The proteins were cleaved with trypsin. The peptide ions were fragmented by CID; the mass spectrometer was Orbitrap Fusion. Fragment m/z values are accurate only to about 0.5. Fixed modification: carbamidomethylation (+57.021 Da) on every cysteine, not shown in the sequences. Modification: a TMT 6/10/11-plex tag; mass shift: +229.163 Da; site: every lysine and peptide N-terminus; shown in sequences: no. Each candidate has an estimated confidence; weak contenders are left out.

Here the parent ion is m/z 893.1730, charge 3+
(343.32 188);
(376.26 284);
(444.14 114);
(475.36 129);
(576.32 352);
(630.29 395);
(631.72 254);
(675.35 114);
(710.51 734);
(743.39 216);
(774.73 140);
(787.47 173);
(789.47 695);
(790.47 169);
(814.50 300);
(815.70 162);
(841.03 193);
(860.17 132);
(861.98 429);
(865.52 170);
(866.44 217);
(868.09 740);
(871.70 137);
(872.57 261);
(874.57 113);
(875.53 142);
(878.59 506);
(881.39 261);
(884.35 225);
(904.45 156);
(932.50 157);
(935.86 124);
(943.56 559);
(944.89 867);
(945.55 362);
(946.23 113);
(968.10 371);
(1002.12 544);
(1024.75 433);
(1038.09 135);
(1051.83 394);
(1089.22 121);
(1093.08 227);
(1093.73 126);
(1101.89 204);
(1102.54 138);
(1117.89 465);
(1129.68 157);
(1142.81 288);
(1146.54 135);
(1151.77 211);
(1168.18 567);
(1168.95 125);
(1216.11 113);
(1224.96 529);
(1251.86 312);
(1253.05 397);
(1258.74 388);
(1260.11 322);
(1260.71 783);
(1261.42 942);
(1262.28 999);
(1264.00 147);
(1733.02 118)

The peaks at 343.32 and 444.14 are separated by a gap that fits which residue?
It works out to 100.82, which fits threonine (T) (residue mass 101.05).

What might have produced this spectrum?
LTGELAEWEGTKDNVTVK
Assignment confidence: 99%

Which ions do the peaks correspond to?
mz,ion
944.89,b13++
868.09,y11++
710.51,y9++
789.47,y5
1168.18,y17++
943.56,b7
1002.12,b14++
878.59,b12-H2O++
1117.89,y16++
1024.75,y14++
630.29,b4 or b9++
1051.83,b15++
1258.74,b9
968.10,y13++
576.32,y3
814.50,b6
1142.81,b17-H2O++
376.26,y1
631.72,y7++
1093.08,b16-H2O++
743.39,b5
1151.77,b17++
1101.89,b16++
343.32,b1
790.47,y5 M+1
932.50,y12++
1129.68,b8
904.45,y6
475.36,y2
1089.22,y15++
675.35,y4
444.14,b2

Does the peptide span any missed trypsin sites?
The chain stayed uncut after K12, which makes 1.

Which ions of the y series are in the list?
y1, y2, y3, y4, y5, y6, y7, y9, y11, y12, y13, y14, y15, y16 and y17.